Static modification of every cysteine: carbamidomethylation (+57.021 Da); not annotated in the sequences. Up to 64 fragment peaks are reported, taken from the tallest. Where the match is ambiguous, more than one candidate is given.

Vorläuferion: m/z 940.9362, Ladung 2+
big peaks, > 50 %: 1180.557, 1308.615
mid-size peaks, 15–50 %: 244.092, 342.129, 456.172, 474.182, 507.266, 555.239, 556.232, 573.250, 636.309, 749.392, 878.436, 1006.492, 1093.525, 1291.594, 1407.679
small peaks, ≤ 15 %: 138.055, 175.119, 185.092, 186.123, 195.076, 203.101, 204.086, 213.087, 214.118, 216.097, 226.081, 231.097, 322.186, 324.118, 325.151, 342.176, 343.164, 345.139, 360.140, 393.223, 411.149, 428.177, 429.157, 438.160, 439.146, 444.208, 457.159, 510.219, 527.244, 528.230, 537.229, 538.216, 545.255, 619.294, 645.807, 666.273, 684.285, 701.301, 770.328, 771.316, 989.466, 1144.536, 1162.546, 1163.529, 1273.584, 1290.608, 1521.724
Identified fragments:
y1	175.12
y2	322.19
y3	393.22
y4	507.27
y5	636.31
y6	749.39
y7	878.44
y8	1006.49
y9	1093.53
y10	1180.56
y11	1308.62
y12	1407.68
y13	1521.72
b2	231.10
b3	360.14
b4	474.18
b5	573.25
y8-17	989.47
y10-18	1162.55
y10-17	1163.53
y11-18	1290.61
y11-17	1291.59
y11-18(2+)	645.81
b2-18	213.09
b3-18	342.13
b4-18	456.17
b4-17	457.16
b5-18	555.24
b6-17	684.29
b7-18	770.33
b7-17	771.32
a2	203.10
a5	545.26
internal-NV-28	186.12
internal-NV	214.12
internal-QS	216.10
internal-EN-18	226.08
internal-EN	244.09
internal-NVQ	342.18
internal-TEN	345.14
internal-TENV	444.21
First choice: ETENVQSSQEIENAFR
Confidence in the match: very high, 99%
Molecular formula: C77H121N23O32
Precursor mass error: +1.6 ppm
Bond coverage: 14 of 15
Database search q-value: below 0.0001

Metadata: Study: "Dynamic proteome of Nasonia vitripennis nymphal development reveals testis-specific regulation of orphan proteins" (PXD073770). Origin (species): Nasonia vitripennis. The protease here was trypsin. Data were collected on Q Exactive HF.